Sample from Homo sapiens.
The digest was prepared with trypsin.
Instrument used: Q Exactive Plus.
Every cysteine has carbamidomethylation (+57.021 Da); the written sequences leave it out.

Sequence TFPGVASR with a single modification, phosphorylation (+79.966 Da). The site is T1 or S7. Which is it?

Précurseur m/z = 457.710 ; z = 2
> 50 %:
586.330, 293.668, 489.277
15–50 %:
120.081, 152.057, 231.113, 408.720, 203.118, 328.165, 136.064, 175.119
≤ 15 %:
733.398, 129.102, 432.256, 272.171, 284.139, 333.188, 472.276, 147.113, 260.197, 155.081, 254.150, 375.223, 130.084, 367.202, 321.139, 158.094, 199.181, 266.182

The modification lies on T1, hence T[+79.9663]FPGVASR. When tested against y6^2 at 293.668, y5 at 489.277 and y6 at 586.330, the placement at T1 holds and the placement at S7 does not.

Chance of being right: 99%
Annotation: 586.330 = y6 | 293.668 = y6^2 | 489.277 = y5 | 120.081 = imm(F) | 231.113 = b2-98 | 408.720 = precursor-98^2 | 328.165 = b3-98 | 175.119 = y1 | 733.398 = y7 | 432.256 = y4 | 333.188 = y3 | 155.081 = internal PG | 254.150 = internal PGV | 367.202 = y7^2 | 158.094 = y1-17